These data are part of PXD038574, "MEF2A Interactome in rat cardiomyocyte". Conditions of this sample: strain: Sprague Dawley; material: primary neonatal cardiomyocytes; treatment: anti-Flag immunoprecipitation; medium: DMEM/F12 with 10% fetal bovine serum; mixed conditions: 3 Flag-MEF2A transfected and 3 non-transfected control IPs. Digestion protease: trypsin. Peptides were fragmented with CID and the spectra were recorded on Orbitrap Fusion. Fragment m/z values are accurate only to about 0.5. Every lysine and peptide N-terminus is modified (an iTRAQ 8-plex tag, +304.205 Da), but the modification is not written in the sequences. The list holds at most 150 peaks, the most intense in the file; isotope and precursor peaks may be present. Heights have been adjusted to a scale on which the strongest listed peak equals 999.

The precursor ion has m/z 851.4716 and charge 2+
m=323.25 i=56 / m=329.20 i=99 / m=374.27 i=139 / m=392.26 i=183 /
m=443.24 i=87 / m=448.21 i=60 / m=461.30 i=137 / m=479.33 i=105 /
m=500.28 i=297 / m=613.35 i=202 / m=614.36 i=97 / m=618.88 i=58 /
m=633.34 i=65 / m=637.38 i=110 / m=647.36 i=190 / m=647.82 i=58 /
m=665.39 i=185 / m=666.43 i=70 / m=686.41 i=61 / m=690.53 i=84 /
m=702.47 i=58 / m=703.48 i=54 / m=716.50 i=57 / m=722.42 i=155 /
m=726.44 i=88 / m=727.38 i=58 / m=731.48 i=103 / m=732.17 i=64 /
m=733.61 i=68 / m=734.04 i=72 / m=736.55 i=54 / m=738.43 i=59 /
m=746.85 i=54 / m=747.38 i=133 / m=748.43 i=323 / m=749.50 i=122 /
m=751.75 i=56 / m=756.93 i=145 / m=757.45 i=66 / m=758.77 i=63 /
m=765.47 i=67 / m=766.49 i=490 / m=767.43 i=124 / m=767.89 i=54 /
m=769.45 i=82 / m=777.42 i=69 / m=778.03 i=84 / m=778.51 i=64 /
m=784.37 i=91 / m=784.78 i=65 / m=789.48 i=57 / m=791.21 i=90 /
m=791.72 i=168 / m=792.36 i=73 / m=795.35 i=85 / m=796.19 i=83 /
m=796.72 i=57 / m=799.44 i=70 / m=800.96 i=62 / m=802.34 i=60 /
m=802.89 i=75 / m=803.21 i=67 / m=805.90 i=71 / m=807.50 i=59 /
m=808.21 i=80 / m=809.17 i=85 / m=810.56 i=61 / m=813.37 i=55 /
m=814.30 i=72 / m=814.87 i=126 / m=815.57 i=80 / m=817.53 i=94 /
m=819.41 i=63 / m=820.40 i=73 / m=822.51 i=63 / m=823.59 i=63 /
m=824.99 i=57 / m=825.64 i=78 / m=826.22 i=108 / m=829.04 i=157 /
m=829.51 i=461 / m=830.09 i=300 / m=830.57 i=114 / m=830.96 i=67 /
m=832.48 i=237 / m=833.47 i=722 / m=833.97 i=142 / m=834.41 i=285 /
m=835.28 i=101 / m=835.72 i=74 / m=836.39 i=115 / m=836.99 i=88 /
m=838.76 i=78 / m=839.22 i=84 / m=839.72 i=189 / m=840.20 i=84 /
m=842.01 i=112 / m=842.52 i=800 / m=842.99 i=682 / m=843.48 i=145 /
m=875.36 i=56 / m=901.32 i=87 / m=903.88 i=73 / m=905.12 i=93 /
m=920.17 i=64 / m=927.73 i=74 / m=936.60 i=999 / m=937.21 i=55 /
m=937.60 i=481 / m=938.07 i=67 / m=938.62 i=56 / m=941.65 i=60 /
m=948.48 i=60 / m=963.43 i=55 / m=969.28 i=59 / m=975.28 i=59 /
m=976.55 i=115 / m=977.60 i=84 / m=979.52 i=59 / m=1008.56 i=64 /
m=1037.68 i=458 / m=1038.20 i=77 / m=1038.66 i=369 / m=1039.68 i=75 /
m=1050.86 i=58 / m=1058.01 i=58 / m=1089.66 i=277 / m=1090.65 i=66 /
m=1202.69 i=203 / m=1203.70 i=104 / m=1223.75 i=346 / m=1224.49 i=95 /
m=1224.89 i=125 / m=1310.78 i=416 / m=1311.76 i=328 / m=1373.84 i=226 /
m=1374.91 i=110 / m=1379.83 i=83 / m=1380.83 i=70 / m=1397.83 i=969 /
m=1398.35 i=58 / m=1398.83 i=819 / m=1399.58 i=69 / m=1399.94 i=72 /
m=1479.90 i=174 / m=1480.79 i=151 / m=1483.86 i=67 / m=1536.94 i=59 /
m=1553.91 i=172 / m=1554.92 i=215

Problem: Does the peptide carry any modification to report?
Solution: Modifications to report: none.

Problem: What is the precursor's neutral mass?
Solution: Evaluating 2 × (m/z − 1.00728) gives 1700.929 Da.

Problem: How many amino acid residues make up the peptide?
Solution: Residue count: 13.

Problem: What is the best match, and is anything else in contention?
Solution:
1. SSWTPLLLGNPGR | 0.99

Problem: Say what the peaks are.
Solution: 936.60 [y9], 842.52 [parent-H2O++], 766.49 [b4], 1037.68 [y10], 1310.78 [y12], 1223.75 [y11], 1311.76 [y12 iso1], 748.43 [b4-H2O], 500.28 [y5], 1089.66 [b7], 1373.84 [b10], 1202.69 [b8], 613.35 [y6], 647.36 [b3-H2O], 665.39 [b3], 392.26 [b1], 461.30 [b2-H2O], 767.43 [b4 iso1], 749.50 [b4-H2O iso1], 976.55 [b6], 1374.91 [b10 iso1], 637.38 [a3], 479.33 [b2], 1203.70 [b8 iso1], 329.20 [y3], 614.36 [y6 iso1], 726.44 [y7], 443.24 [y4], 977.60 [b6 iso1], 666.43 [b3 iso1], 1090.65 [b7 iso1], 822.51 [y8-NH3], 738.43 [a4]

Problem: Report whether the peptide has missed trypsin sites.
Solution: It has none.

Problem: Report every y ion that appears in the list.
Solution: y3, y4, y5, y6, y7, y9, y10, y11 and y12.

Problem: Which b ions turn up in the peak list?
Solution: b1, b2, b3, b4, b6, b7, b8 and b10.